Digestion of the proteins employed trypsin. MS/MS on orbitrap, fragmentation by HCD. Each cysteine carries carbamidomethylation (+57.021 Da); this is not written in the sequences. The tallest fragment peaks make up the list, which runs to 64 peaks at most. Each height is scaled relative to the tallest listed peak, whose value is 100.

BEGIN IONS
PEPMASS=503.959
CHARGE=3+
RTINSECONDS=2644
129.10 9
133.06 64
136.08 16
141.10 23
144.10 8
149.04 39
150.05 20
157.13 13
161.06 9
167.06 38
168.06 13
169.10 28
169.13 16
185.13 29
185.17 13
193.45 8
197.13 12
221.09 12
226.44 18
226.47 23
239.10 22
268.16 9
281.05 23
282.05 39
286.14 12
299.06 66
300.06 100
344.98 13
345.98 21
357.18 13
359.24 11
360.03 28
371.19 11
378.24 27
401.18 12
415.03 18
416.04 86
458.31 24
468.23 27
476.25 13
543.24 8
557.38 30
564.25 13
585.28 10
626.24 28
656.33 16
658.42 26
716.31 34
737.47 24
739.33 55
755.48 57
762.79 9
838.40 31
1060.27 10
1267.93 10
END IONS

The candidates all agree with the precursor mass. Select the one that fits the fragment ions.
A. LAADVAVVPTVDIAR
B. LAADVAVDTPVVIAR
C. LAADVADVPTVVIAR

Choice C, LAADVADVPTVVIAR. b and y ions matched: 3 for A, 7 for B and 9 for C.

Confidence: high, 99%
Matched peaks:
157.13 → a2
185.13 → b2
359.24 → y3
371.19 → b4
378.24 → y7^2+
458.31 → y4
557.38 → y5
656.33 → b7
658.42 → y6
737.47 → y7-H2O
755.48 → y7